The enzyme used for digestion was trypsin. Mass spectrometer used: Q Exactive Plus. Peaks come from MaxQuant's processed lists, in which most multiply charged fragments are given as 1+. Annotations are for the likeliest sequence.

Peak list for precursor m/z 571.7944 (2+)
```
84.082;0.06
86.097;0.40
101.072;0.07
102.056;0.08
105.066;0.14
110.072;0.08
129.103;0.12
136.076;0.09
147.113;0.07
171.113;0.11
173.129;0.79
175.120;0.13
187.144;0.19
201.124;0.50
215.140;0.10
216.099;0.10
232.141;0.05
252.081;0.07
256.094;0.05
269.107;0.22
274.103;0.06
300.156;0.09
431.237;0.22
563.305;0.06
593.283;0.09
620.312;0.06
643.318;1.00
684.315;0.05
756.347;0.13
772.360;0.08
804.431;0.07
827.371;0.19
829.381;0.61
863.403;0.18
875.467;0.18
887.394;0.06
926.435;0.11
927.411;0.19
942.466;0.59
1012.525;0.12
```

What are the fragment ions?
86.097: imm L/I | 101.072: imm Q | 102.056: imm E | 171.113: internal LG | 173.129: a(2) | 175.120: y(1) | 201.124: b(2) | 232.141: y(2) | 300.156: internal LGE | 431.237: y(4) | 643.318: y(6) | 772.360: y(7) | 829.381: y(8) | 942.466: y(9)

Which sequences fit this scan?
TVLGEPDAQGR (99%)

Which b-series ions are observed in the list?
b2.

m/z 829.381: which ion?
Ion: y(8). m/z: 829.381. Corresponds to the last 8 residues (GEPDAQGR), charge 1+.